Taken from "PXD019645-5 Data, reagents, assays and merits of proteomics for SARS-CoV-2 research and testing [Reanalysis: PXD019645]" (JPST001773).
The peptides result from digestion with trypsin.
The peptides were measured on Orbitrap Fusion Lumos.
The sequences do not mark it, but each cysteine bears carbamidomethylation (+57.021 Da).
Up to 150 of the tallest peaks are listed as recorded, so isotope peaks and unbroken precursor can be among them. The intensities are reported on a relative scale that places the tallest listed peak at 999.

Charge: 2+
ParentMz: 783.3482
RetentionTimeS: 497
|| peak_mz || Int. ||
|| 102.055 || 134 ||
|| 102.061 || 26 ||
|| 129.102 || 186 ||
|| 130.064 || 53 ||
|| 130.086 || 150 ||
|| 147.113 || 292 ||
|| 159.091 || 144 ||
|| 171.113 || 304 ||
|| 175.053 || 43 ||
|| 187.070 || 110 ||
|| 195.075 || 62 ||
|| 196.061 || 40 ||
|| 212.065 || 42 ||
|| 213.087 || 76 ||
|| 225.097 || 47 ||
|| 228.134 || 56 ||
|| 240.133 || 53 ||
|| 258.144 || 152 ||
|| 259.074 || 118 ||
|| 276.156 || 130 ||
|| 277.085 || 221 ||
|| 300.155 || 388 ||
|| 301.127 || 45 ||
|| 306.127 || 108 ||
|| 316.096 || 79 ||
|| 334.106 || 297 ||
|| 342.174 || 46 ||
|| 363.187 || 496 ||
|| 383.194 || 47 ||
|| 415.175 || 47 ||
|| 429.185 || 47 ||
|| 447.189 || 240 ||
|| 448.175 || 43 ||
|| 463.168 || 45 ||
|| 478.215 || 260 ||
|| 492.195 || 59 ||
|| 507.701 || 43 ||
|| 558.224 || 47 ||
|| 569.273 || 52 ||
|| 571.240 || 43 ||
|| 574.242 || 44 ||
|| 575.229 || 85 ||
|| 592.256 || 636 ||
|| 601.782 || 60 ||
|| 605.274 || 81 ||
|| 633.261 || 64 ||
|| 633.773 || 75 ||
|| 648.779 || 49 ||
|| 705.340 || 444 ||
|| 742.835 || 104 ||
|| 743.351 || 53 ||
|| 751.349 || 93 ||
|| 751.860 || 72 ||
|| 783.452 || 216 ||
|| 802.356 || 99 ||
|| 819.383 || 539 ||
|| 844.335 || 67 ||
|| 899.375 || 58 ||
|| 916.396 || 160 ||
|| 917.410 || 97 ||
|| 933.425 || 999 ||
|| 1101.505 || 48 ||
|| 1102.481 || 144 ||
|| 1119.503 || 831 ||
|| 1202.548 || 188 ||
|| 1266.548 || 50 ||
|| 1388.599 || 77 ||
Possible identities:
1. LGEM[+15.9949]WNNLNDSEK	99%
Monoisotopic mass: 1564.6828 Da
Intensity explained: 83%
Neutral mass: 1564.682 Da
Order taken from the database: L1-G2
Ions assigned:
- 102.055: Imm-E
- 129.102: y1-18
- 130.086: y1-17
- 147.113: y1
- 159.091: Imm-W
- 171.113: b2
- 187.070: GE internal
- 228.134: NL internal
- 258.144: y2-18
- 259.074: EM[+15.9949]-18 internal
- 276.156: y2
- 277.085: EM[+15.9949] internal
- 300.155: b3
- 301.127: WN internal
- 316.096: GEM[+15.9949]-18 internal
- 334.106: GEM[+15.9949] internal
- 342.174: NNL internal
- 363.187: y3
- 383.194: b4-64
- 415.175: WNN internal
- 447.189: b4
- 478.215: y4
- 569.273: b5-64
- 574.242: y5-18
- 575.229: y5-17
- 592.256: y5
- 633.773: y10(2+)
- 705.340: y6
- 751.349: prec-64(2+)
- 802.356: y7-17
- 819.383: y7
- 844.335: b7-17
- 916.396: y8-17
- 933.425: y8
- 1102.481: y9-17
- 1119.503: y9
- 1202.548: y10-64
- 1266.548: y10
- 1388.599: y12-64